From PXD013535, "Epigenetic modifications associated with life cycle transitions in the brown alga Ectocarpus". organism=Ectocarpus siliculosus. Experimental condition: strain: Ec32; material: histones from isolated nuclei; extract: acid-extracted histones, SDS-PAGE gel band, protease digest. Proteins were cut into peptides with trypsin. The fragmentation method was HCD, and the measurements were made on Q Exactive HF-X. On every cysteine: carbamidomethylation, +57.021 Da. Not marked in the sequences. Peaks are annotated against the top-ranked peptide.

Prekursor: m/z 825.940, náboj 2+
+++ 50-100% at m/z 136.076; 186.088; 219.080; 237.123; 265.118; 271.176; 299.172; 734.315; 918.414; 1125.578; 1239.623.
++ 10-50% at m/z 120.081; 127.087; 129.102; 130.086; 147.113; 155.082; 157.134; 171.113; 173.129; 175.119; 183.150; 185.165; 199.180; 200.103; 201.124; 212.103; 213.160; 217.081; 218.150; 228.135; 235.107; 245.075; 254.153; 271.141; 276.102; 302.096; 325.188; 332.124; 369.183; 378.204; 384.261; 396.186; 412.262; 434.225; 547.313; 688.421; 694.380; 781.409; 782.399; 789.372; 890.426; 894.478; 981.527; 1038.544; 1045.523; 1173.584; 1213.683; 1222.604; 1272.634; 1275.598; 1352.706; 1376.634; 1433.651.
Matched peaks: 147.113 y1, 218.150 y2, 434.225 y4, 547.313 y5, 694.380 y6, 781.409 y7, 981.527 y9, 1038.544 y10, 1125.578 y11, 1239.623 y12, 1352.706 y13, 186.088 b3, 299.172 b4, 129.102 y1-H2O, 130.086 y1-NH3, 201.124 y2-NH3, 1222.604 y12-NH3, 271.176 a4, 120.081 imm F
Suggested sequence: GGAILNSGSISFLSEAK
ID confidence: very high, 99%
Other contenders: none
Modified residues: none; Molecular formula: C72H119N19O25; Backbone bonds with an ion: 12 of 16; Observed mass: 1649.865 Da